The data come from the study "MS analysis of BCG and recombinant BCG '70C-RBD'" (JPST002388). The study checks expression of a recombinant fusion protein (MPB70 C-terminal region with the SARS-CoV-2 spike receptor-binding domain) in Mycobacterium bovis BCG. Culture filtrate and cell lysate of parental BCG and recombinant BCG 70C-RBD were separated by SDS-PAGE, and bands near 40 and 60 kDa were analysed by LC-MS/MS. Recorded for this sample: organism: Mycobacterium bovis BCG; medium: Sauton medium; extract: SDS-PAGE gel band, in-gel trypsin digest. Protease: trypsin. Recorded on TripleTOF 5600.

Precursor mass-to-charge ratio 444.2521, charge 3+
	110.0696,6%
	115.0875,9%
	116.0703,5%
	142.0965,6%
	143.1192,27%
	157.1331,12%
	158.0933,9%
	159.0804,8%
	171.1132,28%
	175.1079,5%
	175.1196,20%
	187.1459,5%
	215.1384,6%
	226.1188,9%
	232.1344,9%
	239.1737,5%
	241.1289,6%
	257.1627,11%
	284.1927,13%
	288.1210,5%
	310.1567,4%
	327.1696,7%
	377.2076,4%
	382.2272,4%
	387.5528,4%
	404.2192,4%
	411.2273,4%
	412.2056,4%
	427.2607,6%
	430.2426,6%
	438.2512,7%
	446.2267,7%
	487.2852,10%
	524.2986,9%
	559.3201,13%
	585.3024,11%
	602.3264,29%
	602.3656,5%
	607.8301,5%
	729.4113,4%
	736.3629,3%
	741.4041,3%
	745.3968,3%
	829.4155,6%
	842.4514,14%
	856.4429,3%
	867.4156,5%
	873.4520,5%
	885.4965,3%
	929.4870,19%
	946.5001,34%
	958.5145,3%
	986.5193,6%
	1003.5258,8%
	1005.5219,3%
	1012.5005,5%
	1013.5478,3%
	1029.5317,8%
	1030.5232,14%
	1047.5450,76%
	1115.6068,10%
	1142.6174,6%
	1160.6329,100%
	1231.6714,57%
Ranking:
* VAITSTRPQTTR, very high, 99%
Modified residues: none; Chemical formula: C55H99N19O19; Matched intensity: 73%; Bonds covered: 8 of 11; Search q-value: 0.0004
Ions assigned:
	110.0696,6% unknown
	115.0875,9% unknown
	116.0703,5% unknown
	142.0965,6% unknown
	143.1192,27% a2
	157.1331,12% unknown
	158.0933,9% y1-NH3
	159.0804,8% unknown
	171.1132,28% b2
	175.1079,5% unknown
	175.1196,20% y1
	187.1459,5% internal IT-CO
	215.1384,6% internal IT
	226.1188,9% internal PQ
	232.1344,9% unknown
	239.1737,5% unknown
	241.1289,6% unknown
	257.1627,11% unknown
	284.1927,13% b3
	288.1210,5% unknown
	310.1567,4% unknown
	327.1696,7% internal PQT
	377.2076,4% y3
	382.2272,4% unknown
	387.5528,4% y10 3+
	404.2192,4% unknown
	411.2273,4% y11 3+
	412.2056,4% unknown
	427.2607,6% unknown
	430.2426,6% y7 2+
	438.2512,7% precursor-H2O 3+
	446.2267,7% internal TSTR
	487.2852,10% unknown
	524.2986,9% y9 2+
	559.3201,13% unknown
	585.3024,11% y5-NH3
	602.3264,29% y5
	602.3656,5% unknown
	607.8301,5% y11-NH3 2+
	729.4113,4% b7
	736.3629,3% unknown
	741.4041,3% y6-NH3
	745.3968,3% unknown
	829.4155,6% unknown
	842.4514,14% y7-NH3
	856.4429,3% unknown
	867.4156,5% unknown
	873.4520,5% unknown
	885.4965,3% unknown
	929.4870,19% y8-NH3
	946.5001,34% y8
	958.5145,3% unknown
	986.5193,6% unknown
	1003.5258,8% unknown
	1005.5219,3% unknown
	1012.5005,5% unknown
	1013.5478,3% unknown
	1029.5317,8% y9-H2O
	1030.5232,14% y9-NH3
	1047.5450,76% y9
	1115.6068,10% unknown
	1142.6174,6% y10-H2O
	1160.6329,100% y10
	1231.6714,57% y11